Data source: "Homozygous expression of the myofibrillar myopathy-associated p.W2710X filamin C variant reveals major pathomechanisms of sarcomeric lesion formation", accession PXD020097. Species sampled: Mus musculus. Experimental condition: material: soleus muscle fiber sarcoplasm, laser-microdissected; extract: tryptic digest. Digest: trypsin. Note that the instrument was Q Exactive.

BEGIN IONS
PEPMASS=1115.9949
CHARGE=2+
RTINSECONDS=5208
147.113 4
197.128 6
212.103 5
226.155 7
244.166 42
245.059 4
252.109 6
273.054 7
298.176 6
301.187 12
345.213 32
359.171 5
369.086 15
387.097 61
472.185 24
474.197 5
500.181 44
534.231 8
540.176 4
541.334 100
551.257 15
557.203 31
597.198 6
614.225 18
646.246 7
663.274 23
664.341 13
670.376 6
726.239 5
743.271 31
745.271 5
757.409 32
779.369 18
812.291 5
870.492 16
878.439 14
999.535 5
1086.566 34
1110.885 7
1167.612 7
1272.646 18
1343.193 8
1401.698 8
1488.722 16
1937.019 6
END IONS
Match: C[Pyro-carbamidomethyl]ENLGGESEWSEISEPVTPK
Confidence in the match: moderate
Precursor neutral mass: 2229.975 Da
Assigned peaks: 147.113 y1 +K | 244.166 y2 +P | 345.213 y3 +T | 541.334 y5 +PV | 670.376 y6 +E | 757.409 y7 +S | 870.492 y8 +I | 999.535 y9 +E | 1086.566 y10 +S | 1272.646 y11 +W | 1401.698 y12 +E | 1488.722 y13 +S | 273.054 b2 +C[Pyro-carbamidomethyl]E | 387.097 b3 +N | 500.181 b4 +L | 557.203 b5 +G | 614.225 b6 +G | 743.271 b7 +E | 226.155 y2-H2O | 369.086 b3-H2O | 540.176 b5-NH3 | 597.198 b6-NH3 | 726.239 b7-NH3 | 812.291 b8-H2O | 245.059 a2 | 472.185 a4 | 197.128 PV internal | 298.176 PVT internal